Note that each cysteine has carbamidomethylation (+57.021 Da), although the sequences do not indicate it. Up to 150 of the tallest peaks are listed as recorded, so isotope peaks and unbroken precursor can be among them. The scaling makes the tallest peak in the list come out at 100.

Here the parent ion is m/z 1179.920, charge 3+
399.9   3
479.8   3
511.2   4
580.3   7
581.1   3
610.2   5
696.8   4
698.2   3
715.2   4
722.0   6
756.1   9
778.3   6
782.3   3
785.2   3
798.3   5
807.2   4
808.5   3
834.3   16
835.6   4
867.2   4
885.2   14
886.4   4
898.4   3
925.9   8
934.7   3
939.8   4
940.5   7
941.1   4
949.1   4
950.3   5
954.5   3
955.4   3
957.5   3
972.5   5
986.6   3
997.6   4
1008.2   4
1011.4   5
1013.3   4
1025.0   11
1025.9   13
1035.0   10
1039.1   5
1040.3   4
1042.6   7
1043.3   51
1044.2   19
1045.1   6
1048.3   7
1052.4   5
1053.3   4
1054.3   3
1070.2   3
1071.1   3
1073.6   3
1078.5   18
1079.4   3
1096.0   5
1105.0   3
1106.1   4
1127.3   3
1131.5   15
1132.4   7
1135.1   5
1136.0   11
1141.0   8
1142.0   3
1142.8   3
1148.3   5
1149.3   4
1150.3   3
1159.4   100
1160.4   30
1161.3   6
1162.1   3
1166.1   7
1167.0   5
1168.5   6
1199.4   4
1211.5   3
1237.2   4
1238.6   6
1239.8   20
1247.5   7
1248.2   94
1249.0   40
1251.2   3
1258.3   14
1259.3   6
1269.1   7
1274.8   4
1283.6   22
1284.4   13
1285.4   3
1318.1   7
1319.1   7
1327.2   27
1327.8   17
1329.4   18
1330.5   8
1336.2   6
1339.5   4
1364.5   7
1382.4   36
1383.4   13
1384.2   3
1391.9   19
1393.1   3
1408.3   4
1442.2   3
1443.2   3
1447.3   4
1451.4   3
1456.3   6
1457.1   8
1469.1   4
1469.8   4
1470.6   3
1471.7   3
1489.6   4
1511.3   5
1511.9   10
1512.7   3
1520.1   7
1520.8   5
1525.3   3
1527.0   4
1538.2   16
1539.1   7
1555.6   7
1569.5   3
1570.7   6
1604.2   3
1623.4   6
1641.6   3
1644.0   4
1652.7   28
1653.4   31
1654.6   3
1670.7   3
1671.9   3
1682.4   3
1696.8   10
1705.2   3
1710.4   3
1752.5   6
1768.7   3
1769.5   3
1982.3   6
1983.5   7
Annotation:
834.3	y7
1159.4	y10
1258.3	y11
1329.4	y12
1670.7	y15
1035.0	y19^2
1078.5	y20^2
1199.4	y22^2
1248.2	y23^2
1283.6	y24^2
1327.2	y25^2
1391.9	y26^2
1520.1	y28^2
399.9	b3
756.1	b6
1043.3	b9
1382.4	b12
1768.7	b16
1048.3	b19^2
1141.0	b21^2
1538.2	b28^2
1696.8	b31^2
867.2	b7-18
1364.5	b12-18
1131.5	b21-18^2
1025.9	y19-18^2 or b28^3
1652.7	b30^2 or y15-18
1044.2	b9 iso1
1160.4	y10 iso1
1259.3	y11 iso1
1330.5	y12 iso1
1383.4	b12 iso1
Candidate sequences:
1. [-17.0265]-QKCVQEESAPEISGNQVDLLAVPLDKQDNDSK (prob. 99%)
PTMs: cyclisation to pyroglutamate on the N-terminus; Calculated monoisotopic mass: 3536.6941 Da; Intensity explained: 50%; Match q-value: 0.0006; Source protein: UPF0251 protein C8U37_10850 (C8U37_10850, A0A2T5IL03); Position in protein: 118-149; Organism: Trichococcus patagoniensis; Precursor neutral mass: 3536.738 Da; Order not fixed by the main ion series: Q1-C3, Q5-E6, E11-I12, G14-Q16, D18-L19, P23-D25, K26-D28, N29-S31

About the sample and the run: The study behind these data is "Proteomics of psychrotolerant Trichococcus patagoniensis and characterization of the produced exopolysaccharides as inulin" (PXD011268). The sample analysed here came from Trichococcus patagoniensis. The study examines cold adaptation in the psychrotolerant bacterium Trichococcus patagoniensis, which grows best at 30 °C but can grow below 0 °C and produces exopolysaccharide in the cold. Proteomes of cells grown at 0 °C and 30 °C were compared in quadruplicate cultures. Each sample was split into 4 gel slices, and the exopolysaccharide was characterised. The sample: strain: DSM 18806T; material: cells; treatment: growth at 0 °C; extract: French press lysate, in-gel tryptic digest; fraction: gel slice d. Digest: trypsin. Tandem mass spectra were obtained on LTQ Orbitrap by means of CID fragmentation. Fragment masses are of low resolution, good to about 0.5 m/z.